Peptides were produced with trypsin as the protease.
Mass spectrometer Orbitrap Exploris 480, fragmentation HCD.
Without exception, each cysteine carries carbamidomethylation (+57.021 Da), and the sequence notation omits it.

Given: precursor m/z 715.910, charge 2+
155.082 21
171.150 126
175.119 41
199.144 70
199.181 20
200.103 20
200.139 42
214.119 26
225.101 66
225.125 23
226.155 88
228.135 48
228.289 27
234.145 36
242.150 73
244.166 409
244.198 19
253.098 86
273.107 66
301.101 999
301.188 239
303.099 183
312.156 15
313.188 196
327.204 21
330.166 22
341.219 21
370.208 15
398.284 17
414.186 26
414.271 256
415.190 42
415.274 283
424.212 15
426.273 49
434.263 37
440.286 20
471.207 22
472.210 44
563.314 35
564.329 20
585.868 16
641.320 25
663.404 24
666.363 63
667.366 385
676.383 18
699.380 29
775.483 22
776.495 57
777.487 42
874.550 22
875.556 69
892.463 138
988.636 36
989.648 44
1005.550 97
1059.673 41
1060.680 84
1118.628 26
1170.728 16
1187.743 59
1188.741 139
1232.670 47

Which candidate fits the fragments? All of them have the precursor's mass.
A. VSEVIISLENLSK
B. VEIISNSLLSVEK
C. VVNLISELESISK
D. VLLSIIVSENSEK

Candidate C, VVNLISELESISK.

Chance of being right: 0.99
Ion assignments: a2 at 171.150; b2 at 199.144; y2 at 234.145; b3 at 313.188; b4 at 426.273; y4 at 434.263; y5 at 563.314; y12^2 at 666.363; y6 at 676.383; y8 at 892.463; y9 at 1005.550; y10 at 1118.628; y11 at 1232.670